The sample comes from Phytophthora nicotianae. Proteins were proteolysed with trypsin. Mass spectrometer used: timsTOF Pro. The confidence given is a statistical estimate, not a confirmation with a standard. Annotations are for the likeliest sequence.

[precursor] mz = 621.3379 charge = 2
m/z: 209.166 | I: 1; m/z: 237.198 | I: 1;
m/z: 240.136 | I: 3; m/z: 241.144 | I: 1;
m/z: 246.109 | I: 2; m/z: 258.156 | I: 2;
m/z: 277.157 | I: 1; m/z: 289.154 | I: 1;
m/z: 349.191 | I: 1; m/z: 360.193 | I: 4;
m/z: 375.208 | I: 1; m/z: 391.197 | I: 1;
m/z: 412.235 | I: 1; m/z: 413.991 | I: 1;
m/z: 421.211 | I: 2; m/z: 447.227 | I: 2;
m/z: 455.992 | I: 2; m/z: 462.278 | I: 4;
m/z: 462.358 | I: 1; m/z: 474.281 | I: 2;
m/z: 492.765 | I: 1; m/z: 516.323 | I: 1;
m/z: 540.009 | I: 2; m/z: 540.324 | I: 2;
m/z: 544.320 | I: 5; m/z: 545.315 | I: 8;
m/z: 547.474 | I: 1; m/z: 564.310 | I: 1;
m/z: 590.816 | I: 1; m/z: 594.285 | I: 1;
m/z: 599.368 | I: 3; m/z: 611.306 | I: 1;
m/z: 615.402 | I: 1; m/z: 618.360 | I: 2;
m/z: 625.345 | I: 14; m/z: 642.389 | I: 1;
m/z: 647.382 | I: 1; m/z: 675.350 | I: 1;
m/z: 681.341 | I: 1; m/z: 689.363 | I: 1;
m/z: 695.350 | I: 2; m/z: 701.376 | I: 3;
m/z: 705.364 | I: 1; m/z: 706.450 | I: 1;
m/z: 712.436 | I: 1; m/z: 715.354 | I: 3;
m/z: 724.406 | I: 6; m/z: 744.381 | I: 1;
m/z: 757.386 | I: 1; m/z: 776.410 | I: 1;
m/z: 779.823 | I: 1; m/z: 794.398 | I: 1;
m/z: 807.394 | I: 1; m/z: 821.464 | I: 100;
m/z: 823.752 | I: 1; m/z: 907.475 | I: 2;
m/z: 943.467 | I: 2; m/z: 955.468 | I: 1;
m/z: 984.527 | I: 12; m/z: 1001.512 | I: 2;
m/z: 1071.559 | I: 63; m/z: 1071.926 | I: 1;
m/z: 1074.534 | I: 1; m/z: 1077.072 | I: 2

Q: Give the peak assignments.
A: {"349.191": "y3", "462.278": "y4", "625.345": "y5", "724.406": "y6", "821.464": "y7", "984.527": "y8", "492.765": "y8++", "1071.559": "y9", "421.211": "b4", "240.136": "b3-H2O", "277.157": "int(YL)", "360.193": "int(YPV)", "447.227": "int(VSYP)"}

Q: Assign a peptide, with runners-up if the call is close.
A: AVSYPVYLAMK
Reliability: high, 99%
Other contenders: none in contention

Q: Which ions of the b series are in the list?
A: b4.

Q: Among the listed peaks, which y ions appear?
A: y3, y4, y5, y6, y7, y8 and y9.

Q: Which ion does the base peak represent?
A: m/z 821.464 is labelled y7, which refers to the last 7 residues (PVYLAMK), charge 1+.